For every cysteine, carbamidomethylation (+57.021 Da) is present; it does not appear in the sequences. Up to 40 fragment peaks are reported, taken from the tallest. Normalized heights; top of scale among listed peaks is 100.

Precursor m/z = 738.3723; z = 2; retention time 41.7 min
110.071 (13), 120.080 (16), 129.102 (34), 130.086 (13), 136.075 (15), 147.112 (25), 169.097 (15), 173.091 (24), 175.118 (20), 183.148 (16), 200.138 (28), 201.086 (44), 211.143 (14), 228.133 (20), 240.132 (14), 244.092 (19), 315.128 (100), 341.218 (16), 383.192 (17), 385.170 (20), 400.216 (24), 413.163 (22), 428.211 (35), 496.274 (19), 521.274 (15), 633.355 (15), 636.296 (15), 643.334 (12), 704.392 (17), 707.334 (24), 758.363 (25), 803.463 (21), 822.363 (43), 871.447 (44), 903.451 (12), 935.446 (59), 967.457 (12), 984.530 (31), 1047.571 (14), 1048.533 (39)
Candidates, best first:
1) AENLLLDADM(+15.99)NIK (prob. 99%)
Modifications: oxidation on M10; Theoretical neutral mass: 1474.7337 Da; Precursor mass error: -2.5 ppm; Order not shown by the fragments: A1-E2, M10-I12
Annotation:
m/z 147.112: y1
m/z 521.274: y4
m/z 636.296: y5
m/z 707.334: y6
m/z 822.363: y7
m/z 935.446: y8
m/z 1048.533: y9
m/z 201.086: b2
m/z 315.128: b3
m/z 428.211: b4
m/z 129.102: y1-18
m/z 130.086: y1-17
m/z 643.334: y6-64
m/z 758.363: y7-64
m/z 871.447: y8-64
m/z 984.530: y9-64
m/z 173.091: a2
m/z 400.216: a4
m/z 200.138: int NL-28
m/z 228.133: int NL
m/z 244.092: int EN
m/z 341.218: int NLL

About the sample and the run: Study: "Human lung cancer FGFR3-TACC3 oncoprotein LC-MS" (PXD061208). The sample was sourced from Homo sapiens. Experimental condition: strain: A549; material: cell lysate immunoprecipitate; genotype: FGFR3 overexpression; extract: anti-FLAG immunoprecipitation. Peptides were generated by digestion with trypsin. These are HCD spectra acquired on Orbitrap Exploris 480.